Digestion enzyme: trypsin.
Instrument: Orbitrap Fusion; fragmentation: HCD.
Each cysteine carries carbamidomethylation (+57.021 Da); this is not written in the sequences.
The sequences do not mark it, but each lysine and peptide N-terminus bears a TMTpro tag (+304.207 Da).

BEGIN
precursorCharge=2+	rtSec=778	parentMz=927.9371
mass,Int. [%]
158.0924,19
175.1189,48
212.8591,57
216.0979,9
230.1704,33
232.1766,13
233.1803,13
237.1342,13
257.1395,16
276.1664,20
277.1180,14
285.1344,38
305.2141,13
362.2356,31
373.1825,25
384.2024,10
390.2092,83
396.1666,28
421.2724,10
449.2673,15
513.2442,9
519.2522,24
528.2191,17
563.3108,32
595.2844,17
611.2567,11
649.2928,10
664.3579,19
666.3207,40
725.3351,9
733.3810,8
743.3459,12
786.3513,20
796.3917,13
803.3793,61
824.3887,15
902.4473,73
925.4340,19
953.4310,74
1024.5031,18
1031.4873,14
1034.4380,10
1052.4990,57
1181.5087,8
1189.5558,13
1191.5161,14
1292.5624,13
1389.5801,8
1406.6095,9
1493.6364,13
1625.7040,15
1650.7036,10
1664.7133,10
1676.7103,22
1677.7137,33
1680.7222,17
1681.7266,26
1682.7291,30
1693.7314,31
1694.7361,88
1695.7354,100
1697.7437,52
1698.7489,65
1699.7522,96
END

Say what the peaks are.
ion	m/z
y3	390.2092
b6	953.4310
y7	902.4473
y6	803.3793
b7	1052.4990
y1	175.1189
y5	666.3207
int(HF)	285.1344
b3	563.3108
b1	362.2356
y3-17	373.1825
y4	519.2522
y2	276.1664
y6-17	786.3513
y1-17	158.0924
b4	664.3579
a6	925.4340
a7	1024.5031
b8^2+	595.2844
int(HFEN)	528.2191
int(HF-28)	257.1395
b5	824.3887
b2	449.2673
y8	1031.4873
int(FE)	277.1180
y9	1191.5161
b8	1189.5558
y10	1292.5624
int(VH)	237.1342
a5	796.3917
cleaved tag	305.2141
y12	1493.6364
int(VHF)	384.2024
y5-17	649.2928
a2	421.2724
int(NT)	216.0979
y11	1406.6095
int(EVHF)	513.2442
y11-17	1389.5801

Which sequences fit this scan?
1) GSNTCEVHFENTR - high

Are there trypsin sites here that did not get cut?
None.

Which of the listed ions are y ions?
y1, y2, y3, y4, y5, y6, y7, y8, y9, y10, y11 and y12.